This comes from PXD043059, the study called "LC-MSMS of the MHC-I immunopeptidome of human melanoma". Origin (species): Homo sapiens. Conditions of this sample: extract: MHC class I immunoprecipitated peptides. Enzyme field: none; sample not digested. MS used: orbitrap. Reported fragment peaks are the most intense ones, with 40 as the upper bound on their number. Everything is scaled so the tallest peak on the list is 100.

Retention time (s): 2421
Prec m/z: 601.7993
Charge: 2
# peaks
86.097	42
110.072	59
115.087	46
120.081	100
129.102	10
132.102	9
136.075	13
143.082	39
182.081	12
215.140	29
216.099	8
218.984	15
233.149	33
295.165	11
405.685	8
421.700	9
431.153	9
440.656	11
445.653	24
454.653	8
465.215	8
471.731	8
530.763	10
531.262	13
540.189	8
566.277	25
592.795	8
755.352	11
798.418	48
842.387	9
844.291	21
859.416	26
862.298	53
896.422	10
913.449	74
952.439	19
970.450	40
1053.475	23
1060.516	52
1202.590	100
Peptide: AAFDGRHSQTL (0.99)
Modified residues: none
Theoretical neutral mass: 1201.5840 Da
Bond coverage: 8 of 10
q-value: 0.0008
Protein match: Melanoma antigen preferentially expressed in tumors (PRAME, P78395)
Position in protein: 59-69
Protein's organism: Homo sapiens
Assigned peaks:
| m/z | ion |
|---|---|
| 120.08 | F immonium |
| 1202.59 | p |
| 913.45 | y8 |
| 110.07 | H immonium |
| 1060.52 | y9 |
| 798.42 | y7 |
| 115.09 | a2 |
| 86.10 | L/I immonium |
| 970.45 | b9 |
| 143.08 | b2 |
| 233.15 | y2 |
| 215.14 | y2-H2O |
| 566.28 | y10^2+ |
| 1053.48 | b10-H2O |
| 952.44 | b9-H2O |
| 755.35 | b7 |
| 896.42 | y8-NH3 |
| 530.76 | y9^2+ |
| 421.70 | b8^2+ |
| 132.10 | y1 |
| 842.39 | b8 |
| 216.10 | internal SQ |
| 592.80 | p-H2O^2+ |